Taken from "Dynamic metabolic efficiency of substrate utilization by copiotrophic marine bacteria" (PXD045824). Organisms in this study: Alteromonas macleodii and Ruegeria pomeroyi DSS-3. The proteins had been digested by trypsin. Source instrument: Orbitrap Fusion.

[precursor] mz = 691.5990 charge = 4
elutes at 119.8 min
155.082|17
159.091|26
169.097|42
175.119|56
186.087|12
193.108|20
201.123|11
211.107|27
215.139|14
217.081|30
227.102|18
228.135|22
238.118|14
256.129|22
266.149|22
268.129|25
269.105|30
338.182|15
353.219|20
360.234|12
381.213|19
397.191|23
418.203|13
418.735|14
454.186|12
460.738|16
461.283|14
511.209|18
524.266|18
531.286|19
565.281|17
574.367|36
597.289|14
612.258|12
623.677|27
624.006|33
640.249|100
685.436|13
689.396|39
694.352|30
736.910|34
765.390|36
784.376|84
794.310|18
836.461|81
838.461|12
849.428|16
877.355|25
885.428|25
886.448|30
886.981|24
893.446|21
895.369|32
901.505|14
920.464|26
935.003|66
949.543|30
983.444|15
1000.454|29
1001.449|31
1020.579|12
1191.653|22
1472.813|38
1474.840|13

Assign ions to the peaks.
175.119 is y1 +R, 360.234 is y3 +GK, 461.283 is y4 +T, 574.367 is y5 +L, 689.396 is y6 +D, 836.461 is y7 +F, 418.735 is y7(2+), 949.543 is y8 +L, 1020.579 is y9 +A, 1191.653 is y11 +GN, 1472.813 is y14 +PAL, 736.910 is y14(2+), 935.003 is y18(2+), 623.677 is y18(3+), 269.105 is b2 +HM, 454.186 is b5 +GGA, 511.209 is b6 +G, 640.249 is b7 +E, 895.369 is b10 +PGT, 877.355 is b10-18, 612.258 is a7, 155.082 is internal PG, 169.097 is internal PA, 186.087 is internal NA, 215.139 is internal LT, 227.102 is internal EP, 238.118 is internal PGT-18, 256.129 is internal PGT, 266.149 is internal PPA, 397.191 is internal PPAM, 565.281 is internal PPAMPA, 624.006 is y18(3+)+i

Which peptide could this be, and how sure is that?
HMGGAGEPGTPPAMPALGNALFDLTGKR
Certainty: high
Alternative assignments: -

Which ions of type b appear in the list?
b2, b5, b6, b7 and b10.

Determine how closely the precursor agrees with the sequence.
m/z calculated: 691.5981. Resulting error: +1.3 ppm.

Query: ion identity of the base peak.
That peak, m/z 640.249, is b7: the first 7 residues (HMGGAGE), charge 1+.